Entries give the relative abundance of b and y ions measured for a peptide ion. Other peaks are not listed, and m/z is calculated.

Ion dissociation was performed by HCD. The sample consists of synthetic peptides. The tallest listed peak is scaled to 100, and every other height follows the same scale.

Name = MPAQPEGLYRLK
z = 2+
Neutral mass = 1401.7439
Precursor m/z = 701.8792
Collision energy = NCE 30
# M/Z,norm. int. %,ion
147.113,4,y(1)+
229.101,7,b(2)+
300.138,14,b(3)+
416.298,1,y(3)+
428.196,25,b(4)+
488.285,7,y(8)++
552.314,3,y(9)++
572.284,1,b(10)++
579.361,3,y(4)+
587.833,4,y(10)++
636.359,24,y(11)++
749.467,9,y(6)+
878.509,4,y(7)+
975.562,100,y(8)+
1103.621,9,y(9)+
1143.562,1,b(10)+
1174.658,12,y(10)+
1271.711,4,y(11)+
END

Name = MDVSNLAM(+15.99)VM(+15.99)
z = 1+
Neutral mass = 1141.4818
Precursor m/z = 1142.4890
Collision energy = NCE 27
# M/Z,norm. int. %,ion
166.053,13,y(1)+
247.075,4,b(2)+
265.122,75,y(2)+
346.143,11,b(3)+
412.157,100,y(3)+
433.175,6,b(4)+
483.194,89,y(4)+
547.218,14,b(5)+
596.278,35,y(5)+
660.302,58,b(6)+
710.321,16,y(6)+
731.339,55,b(7)+
797.353,30,y(7)+
878.375,79,b(8)+
896.422,13,y(8)+
977.443,41,b(9)+
END

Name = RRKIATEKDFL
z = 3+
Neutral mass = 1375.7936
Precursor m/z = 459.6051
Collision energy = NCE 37
# M/Z,norm. int. %,ion
132.102,31,y(1)+
157.108,10,b(2)++
279.170,14,y(2)+
313.210,11,b(2)+
313.216,11,b(5)++
428.262,48,b(7)++
492.309,59,b(8)++
549.823,100,b(9)++
END

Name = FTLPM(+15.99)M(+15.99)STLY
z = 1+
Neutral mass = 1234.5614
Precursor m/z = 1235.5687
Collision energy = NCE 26
# M/Z,norm. int. %,ion
630.280,4,y(5)+
753.331,6,b(6)+
840.363,5,b(7)+
874.369,100,y(7)+
941.411,8,b(8)+
987.453,15,y(8)+
1054.495,24,b(9)+
END

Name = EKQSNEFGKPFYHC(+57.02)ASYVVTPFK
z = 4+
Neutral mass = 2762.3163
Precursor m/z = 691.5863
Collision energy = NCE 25
# M/Z,norm. int. %,ion
147.113,11,y(1)+
258.145,8,b(2)+
294.181,7,y(2)+
386.203,16,b(3)+
391.234,46,y(3)+
492.282,27,y(4)+
531.588,21,b(13)+++
572.613,14,y(14)+++
584.931,36,b(14)+++
586.294,18,y(10)++
591.350,20,y(5)+
608.611,29,b(15)+++
637.621,21,b(16)+++
646.817,7,b(11)++
654.824,19,y(11)++
683.341,91,y(17)+++
690.419,37,y(6)+
716.321,12,b(6)+
724.998,13,b(18)+++
728.349,9,b(12)++
793.381,33,y(20)+++
796.878,24,b(13)++
836.067,82,y(21)+++
853.482,30,y(7)+
858.416,100,y(14)++
912.412,8,b(15)++
940.514,53,y(8)+
950.974,16,y(16)++
1011.551,34,y(9)+
1037.460,8,b(17)++
1048.506,14,b(9)+
1086.994,12,b(18)++
1171.582,20,y(10)+
1187.052,8,b(20)++
END

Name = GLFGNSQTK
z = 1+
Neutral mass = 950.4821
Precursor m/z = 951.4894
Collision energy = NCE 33
# M/Z,norm. int. %,ion
147.113,8,y(1)+
171.113,7,b(2)+
248.160,34,y(2)+
318.181,16,b(3)+
375.203,11,b(4)+
376.219,38,y(3)+
463.251,100,y(4)+
489.246,10,b(5)+
576.278,25,b(6)+
577.294,33,y(5)+
634.315,83,y(6)+
704.336,8,b(7)+
781.384,83,y(7)+
805.384,9,b(8)+
894.468,7,y(8)+
END